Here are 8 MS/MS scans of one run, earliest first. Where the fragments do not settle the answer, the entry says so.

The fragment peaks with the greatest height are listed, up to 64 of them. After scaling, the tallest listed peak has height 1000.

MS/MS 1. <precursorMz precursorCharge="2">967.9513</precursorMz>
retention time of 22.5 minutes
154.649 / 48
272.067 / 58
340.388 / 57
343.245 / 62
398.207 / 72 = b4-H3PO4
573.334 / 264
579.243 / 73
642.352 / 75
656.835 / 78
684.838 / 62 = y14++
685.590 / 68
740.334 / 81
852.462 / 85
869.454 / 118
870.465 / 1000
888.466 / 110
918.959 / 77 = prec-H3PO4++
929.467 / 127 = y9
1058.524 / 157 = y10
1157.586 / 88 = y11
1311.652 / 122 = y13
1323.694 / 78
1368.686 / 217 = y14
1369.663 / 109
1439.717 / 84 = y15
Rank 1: S[Phospho]SQLAGPGVEGGEGTQKPR
Match probability: 0.45
Alternative assignments: SS[Phospho]QLAGPGVEGGEGTQKPR, probability 0.40
Positional isomers that this scan does not fully resolve.
Organism: Mus musculus
Observed mass: 1933.888 Da

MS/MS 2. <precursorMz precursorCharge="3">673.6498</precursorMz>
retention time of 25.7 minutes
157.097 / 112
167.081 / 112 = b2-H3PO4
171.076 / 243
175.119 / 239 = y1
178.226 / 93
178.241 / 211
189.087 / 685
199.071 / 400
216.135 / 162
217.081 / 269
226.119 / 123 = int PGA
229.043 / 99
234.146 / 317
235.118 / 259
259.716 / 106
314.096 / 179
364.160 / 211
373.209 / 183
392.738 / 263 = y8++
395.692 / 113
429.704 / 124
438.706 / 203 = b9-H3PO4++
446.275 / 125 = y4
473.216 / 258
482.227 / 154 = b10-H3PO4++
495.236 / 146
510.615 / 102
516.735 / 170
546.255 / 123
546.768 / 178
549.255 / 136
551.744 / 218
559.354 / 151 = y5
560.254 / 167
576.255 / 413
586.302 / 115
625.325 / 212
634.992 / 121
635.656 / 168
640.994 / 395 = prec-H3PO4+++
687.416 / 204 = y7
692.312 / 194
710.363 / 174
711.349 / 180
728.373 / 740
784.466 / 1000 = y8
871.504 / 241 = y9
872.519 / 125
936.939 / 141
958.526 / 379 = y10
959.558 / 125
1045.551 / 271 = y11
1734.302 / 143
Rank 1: S[Phospho]PGRGSHSQSSSPGALTLGR
Match probability: 0.85
PTMs: phosphorylation on S1
Molecular formula: C78H132N29O32P
Backbone bonds with an ion: 8 of 19
Organism: Mus musculus
Observed mass: 2017.928 Da
Residues the ladder does not order: S1-Q9, G14-A15, T17-G19

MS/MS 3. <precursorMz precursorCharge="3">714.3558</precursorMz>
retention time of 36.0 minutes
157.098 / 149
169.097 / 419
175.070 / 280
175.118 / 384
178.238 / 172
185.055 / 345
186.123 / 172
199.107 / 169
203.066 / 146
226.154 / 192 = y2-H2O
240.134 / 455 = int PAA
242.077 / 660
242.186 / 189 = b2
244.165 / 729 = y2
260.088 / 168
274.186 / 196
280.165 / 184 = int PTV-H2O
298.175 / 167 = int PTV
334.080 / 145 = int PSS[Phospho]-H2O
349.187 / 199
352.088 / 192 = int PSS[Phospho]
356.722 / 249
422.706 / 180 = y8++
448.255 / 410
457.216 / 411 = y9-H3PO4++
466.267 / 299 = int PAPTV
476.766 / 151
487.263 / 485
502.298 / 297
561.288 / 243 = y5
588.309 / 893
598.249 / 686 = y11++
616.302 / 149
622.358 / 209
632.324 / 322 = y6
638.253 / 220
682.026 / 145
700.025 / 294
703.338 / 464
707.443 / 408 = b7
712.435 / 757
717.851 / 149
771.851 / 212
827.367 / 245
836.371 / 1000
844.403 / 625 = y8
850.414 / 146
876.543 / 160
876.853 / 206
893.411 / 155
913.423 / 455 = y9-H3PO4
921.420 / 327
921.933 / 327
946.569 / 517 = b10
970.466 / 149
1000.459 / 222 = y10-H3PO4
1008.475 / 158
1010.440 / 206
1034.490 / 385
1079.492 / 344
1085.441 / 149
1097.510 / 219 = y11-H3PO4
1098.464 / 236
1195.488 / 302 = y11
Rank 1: LKPAPTVPAAPSS[Phospho]PDATSEPK
Match probability: 0.90
PTMs: phosphorylation on S13
Molecular formula: C91H150N23O34P
Backbone bonds with an ion: 7 of 20
Organism: Mus musculus
Observed mass: 2140.046 Da
Residues the ladder does not order: L1-K2, P3-V7, P8-A10, P11-S13, P14-D15, T17-E19, P20-K21

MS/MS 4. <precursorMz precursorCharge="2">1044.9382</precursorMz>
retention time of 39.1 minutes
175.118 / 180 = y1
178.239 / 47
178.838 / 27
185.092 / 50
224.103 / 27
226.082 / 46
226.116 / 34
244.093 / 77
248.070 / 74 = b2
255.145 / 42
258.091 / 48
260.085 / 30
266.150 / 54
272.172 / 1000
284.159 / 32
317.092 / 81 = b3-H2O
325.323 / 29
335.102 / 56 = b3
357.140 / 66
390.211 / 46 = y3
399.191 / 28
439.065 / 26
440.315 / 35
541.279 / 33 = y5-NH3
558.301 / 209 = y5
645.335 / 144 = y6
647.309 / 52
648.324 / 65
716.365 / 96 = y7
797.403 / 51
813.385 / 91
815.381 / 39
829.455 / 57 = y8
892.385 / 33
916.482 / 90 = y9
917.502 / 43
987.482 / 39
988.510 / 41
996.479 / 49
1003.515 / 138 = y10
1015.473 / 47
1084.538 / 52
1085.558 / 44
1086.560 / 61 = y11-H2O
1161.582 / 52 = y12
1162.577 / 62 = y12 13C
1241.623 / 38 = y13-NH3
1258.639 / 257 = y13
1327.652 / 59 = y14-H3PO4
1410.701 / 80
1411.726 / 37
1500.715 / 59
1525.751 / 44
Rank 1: SC[Carbamidomethyl]SIDTS[Phospho]PGTSSLASPASQR
Match probability: 0.85
PTMs: carbamidomethylation on C2 and phosphorylation on S7
Molecular formula: C79H134N25O37PS
Backbone bonds with an ion: 12 of 19
Organism: Mus musculus
Observed mass: 2087.862 Da
Residues the ladder does not order: S1-C2, I4-S7, G9-T10, P16-A17, S18-Q19

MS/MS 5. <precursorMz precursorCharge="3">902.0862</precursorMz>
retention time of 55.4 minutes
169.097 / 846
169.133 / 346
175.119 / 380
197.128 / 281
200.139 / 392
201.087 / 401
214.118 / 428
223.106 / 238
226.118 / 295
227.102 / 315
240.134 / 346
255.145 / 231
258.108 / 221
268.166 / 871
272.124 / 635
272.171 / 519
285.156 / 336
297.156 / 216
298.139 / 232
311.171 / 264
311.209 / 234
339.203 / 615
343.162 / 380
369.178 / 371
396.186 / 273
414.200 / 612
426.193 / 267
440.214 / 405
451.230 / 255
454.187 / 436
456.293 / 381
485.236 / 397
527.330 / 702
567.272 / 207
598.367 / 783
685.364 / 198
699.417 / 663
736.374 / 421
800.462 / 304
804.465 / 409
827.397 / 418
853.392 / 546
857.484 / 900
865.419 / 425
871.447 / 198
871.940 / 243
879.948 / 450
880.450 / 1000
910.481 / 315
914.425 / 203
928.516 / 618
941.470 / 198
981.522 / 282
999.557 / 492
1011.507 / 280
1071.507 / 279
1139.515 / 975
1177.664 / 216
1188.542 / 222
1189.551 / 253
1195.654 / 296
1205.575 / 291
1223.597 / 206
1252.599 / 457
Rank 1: no reliable match
Observed mass: 2703.237 Da

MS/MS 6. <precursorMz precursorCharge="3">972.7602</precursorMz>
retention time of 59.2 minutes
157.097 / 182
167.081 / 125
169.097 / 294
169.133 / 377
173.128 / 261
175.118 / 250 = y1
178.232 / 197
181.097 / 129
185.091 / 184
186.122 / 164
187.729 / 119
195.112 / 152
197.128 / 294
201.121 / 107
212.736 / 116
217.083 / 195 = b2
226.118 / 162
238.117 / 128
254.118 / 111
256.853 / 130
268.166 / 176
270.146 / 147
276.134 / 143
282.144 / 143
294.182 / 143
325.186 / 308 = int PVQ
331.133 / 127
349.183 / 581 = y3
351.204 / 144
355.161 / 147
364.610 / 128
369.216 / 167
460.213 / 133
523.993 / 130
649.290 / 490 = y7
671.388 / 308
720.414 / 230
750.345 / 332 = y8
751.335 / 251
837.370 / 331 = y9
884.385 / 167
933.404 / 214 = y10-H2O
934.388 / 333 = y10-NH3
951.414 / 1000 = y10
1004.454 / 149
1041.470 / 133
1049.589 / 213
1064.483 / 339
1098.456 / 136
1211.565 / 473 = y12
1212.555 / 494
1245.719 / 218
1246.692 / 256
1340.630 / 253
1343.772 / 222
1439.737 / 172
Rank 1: TN[Deamidated]GKGSPEEQSPS[Phospho]PVQFINSTGAGDSSR via the M+1 peak
Match probability: 0.85
PTMs: deamidation on N2 and phosphorylation on S13
Molecular formula: C116H184N35O51P
Backbone bonds with an ion: 8 of 27
Organism: Mus musculus
Observed mass: 2915.259 Da (M+1 peak)
Residues the ladder does not order: T1-N2, G3-Q16, F17-I18, G22-D25

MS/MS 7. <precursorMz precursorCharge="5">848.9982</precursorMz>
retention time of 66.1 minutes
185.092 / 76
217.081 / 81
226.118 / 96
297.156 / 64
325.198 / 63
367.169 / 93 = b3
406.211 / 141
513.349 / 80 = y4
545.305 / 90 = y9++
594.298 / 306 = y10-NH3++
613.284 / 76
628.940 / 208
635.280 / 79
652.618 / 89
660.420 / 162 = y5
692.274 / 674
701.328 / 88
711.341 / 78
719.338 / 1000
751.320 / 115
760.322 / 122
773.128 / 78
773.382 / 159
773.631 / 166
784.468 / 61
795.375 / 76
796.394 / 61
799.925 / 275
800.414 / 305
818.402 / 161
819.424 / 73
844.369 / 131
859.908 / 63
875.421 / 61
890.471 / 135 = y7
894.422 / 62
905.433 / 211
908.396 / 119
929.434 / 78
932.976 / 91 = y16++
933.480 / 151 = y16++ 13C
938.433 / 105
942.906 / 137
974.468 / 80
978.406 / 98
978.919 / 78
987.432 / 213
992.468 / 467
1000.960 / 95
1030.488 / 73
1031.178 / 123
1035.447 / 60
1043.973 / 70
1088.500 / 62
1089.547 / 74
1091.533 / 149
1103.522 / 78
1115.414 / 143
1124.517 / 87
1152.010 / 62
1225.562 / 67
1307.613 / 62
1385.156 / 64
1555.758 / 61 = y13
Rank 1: TQHSSLDQSS[Phospho]PPQSGVSASYNHPVLGMYDAKDDFPLRK via the M+1 peak
Match probability: 0.20
Alternative assignments: TQHSSLDQSSPPQSGVSASY[Phospho]NHPVLGMYDAKDDFPLRK via the M+1 peak, probability 0.10; TQHS[Phospho]SLDQSSPPQSGVSASYNHPVLGMYDAKDDFPLRK via the M+1 peak, probability 0.05; TQHSSLDQS[Phospho]SPPQSGVSASYNHPVLGMYDAKDDFPLRK via the M+1 peak, probability 0.05
Positional isomers that this scan does not fully resolve.
Observed mass: 4239.955 Da (M+1 peak)

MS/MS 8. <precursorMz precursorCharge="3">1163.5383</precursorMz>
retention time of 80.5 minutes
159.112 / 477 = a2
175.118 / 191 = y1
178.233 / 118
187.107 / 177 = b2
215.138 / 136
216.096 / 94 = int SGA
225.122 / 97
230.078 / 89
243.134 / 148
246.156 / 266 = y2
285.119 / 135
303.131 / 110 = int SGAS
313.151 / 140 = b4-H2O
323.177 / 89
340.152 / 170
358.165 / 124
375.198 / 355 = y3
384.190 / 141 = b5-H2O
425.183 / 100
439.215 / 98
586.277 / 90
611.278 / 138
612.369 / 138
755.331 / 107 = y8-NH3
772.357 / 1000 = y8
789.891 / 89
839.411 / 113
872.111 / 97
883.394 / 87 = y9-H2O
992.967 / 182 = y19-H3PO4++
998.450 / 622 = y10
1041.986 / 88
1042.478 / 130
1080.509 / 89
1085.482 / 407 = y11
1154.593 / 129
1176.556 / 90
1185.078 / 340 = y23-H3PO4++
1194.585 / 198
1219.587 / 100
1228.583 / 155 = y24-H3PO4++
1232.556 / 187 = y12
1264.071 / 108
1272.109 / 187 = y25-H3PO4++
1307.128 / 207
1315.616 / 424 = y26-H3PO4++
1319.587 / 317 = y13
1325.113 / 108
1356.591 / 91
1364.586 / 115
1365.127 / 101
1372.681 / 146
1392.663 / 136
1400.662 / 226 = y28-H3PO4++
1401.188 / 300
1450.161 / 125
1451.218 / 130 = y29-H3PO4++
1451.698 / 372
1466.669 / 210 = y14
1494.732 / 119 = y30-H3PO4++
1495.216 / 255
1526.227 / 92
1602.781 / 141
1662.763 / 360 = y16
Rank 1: SVSGASTGLSSSPLSSPRS[Phospho]PVFSFSPEPGAGDEAR via the M+1 peak
Match probability: 0.80
Alternative assignments: SVSGASTGLSSSPLSS[Phospho]PRSPVFSFSPEPGAGDEAR via the M+1 peak, probability 0.10; SVSGASTGLSSSPLS[Phospho]SPRSPVFSFSPEPGAGDEAR via the M+1 peak, probability 0.05
Positional isomers that this scan does not fully resolve.
Organism: Mus musculus
Observed mass: 3487.593 Da (M+1 peak)

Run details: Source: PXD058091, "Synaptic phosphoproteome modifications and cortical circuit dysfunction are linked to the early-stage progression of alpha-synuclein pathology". The sample is from Mus musculus. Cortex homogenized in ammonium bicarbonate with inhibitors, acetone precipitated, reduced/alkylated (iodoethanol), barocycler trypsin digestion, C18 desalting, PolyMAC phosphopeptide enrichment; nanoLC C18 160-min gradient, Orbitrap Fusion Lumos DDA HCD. The proteins were cleaved with trypsin. Spectra were recorded on Orbitrap Fusion Lumos using HCD fragmentation.